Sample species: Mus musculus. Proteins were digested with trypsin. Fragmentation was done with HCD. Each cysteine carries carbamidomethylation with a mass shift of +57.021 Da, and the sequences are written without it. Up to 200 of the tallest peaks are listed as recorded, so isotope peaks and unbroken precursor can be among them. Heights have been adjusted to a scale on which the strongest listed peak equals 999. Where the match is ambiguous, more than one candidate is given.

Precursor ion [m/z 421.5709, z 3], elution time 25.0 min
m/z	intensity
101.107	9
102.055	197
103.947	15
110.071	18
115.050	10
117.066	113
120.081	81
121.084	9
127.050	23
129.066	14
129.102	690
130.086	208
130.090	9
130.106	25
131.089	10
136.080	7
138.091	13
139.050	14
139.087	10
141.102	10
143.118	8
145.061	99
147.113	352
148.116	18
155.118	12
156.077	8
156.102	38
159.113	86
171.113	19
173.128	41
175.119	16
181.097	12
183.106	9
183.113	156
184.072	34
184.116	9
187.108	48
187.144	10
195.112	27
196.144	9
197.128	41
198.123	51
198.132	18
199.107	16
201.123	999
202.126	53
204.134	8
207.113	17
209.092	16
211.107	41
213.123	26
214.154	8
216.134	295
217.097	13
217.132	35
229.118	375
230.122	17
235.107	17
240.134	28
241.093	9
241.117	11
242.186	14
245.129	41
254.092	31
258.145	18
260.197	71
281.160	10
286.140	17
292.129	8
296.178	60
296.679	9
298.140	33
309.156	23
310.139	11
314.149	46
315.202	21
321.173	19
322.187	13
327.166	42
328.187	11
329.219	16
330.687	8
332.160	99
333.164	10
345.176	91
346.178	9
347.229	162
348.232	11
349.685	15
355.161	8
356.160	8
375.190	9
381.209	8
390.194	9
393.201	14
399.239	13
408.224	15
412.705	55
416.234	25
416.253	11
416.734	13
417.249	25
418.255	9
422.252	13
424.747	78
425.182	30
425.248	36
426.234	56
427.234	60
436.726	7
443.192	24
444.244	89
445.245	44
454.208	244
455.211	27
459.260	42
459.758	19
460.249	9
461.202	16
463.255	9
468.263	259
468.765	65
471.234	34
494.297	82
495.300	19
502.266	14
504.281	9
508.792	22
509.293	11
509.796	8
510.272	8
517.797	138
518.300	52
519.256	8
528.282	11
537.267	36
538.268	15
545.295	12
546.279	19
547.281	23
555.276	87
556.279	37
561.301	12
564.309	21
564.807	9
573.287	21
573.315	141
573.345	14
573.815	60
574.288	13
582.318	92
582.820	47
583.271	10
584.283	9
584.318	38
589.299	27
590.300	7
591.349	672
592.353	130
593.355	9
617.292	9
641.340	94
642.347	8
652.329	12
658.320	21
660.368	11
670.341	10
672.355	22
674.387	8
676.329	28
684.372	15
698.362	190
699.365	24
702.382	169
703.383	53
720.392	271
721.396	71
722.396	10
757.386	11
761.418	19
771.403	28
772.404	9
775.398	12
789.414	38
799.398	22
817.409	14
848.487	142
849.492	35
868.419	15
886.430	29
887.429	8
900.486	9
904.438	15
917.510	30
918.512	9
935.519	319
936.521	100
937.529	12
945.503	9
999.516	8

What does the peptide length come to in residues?
Residue count: 11.

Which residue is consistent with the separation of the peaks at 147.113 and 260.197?
Spacing 113.084 -> leucine or isoleucine (L/I), residue mass 113.084.

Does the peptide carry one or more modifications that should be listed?
No.

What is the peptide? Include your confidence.
VEVSKEPFSIK
How sure: near certain

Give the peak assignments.
147.113 y1, 260.197 y2, 347.229 y3, 494.297 y4, 591.349 y5, 296.178 y5^2+, 720.392 y6, 848.487 y7, 424.747 y7^2+, 935.519 y8, 468.263 y8^2+, 517.797 y9^2+, 582.318 y10^2+, 229.118 b2, 328.187 b3, 672.355 b6, 129.102 y1-H2O, 130.086 y1-NH3, 242.186 y2-H2O, 329.219 y3-H2O, 702.382 y6-H2O, 416.234 y7-NH3^2+, 917.510 y8-H2O, 459.260 y8-H2O^2+, 508.792 y9-H2O^2+, 573.315 y10-H2O^2+, 211.107 b2-H2O, 201.123 a2, 159.113 int. VS-CO, 187.108 int. VS, 198.123 int. SK-H2O, 207.113 int. FS-CO, 216.134 int. SK, 217.097 int. FS-H2O, 217.132 int. PF-CO, 235.107 int. FS, 240.134 int. KE-H2O, 245.129 int. PF, 258.145 int. KE, 314.149 int. PFS-H2O, 315.202 int. VSK, 327.166 int. SKE-H2O, 332.160 int. PFS, 345.176 int. SKE, 444.244 int. EVSK, 445.245 int. PFSI, 461.202 int. EPFS, 502.266 int. KEPF, 101.107 K immonium, 102.055 E immonium, 120.081 F immonium, 121.084 F immonium isotope, 130.106 y1-H2O isotope, 131.089 y1-NH3 isotope, 148.116 y1 isotope, 202.126 a2 isotope, 230.122 b2 isotope, 296.679 y5^2+ isotope, 333.164 int. PFS isotope, 346.178 int. SKE isotope, 348.232 y3 isotope, 416.734 y7-NH3^2+ isotope, 425.248 y7^2+ isotope, 459.758 y8-H2O^2+ isotope, 468.765 y8^2+ isotope, 495.300 y4 isotope, 509.293 y9-H2O^2+ isotope, 509.796 y9-H2O^2+ 2nd isotope, 518.300 y9^2+ isotope, 573.815 y10-H2O^2+ isotope, 582.820 y10^2+ isotope, 592.353 y5 isotope, 593.355 y5 2nd isotope, 703.383 y6-H2O isotope, 721.396 y6 isotope, 722.396 y6 2nd isotope, 849.492 y7 isotope, 918.512 y8-H2O isotope, 936.521 y8 isotope, 937.529 y8 2nd isotope

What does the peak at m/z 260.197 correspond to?
At m/z 260.197: y2, corresponding to the last 2 residues (IK), charge 1+.

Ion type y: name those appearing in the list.
y1, y2, y3, y4, y5, y6, y7, y8, y9 and y10.